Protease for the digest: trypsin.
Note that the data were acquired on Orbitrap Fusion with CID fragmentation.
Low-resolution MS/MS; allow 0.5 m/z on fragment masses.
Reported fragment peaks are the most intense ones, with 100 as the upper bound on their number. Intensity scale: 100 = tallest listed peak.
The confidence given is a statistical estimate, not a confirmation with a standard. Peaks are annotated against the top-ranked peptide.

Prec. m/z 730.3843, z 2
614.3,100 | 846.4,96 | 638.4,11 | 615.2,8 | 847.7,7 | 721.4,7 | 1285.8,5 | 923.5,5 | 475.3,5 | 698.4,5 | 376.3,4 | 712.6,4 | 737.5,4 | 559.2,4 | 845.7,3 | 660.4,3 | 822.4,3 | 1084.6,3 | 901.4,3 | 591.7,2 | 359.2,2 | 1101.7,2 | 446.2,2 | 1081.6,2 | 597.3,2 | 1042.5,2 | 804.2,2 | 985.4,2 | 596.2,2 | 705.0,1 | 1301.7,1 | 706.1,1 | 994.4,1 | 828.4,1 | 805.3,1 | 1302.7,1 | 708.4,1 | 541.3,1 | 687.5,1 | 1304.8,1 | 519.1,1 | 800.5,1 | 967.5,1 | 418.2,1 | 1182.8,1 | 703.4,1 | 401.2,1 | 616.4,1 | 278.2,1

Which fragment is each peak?
614.3 = y5+, 901.4 = y8+, 1101.7 = y10+, 359.2 = b1+, 446.2 = b2+, 559.2 = b3+, 660.4 = b4+, 846.4 = b6+, 1042.5 = b8+, 1285.8 = b10+, 1084.6 = y10-NH3+, 721.4 = prec-H2O++, 615.2 = y5+ iso1

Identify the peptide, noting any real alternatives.
1. [TMT6plex]-ESLTADPVQDR (high)

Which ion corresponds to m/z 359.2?
Ion: b1+. m/z: 359.2. Corresponds to the first residue (E), charge 1+.

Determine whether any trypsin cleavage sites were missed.
It has none.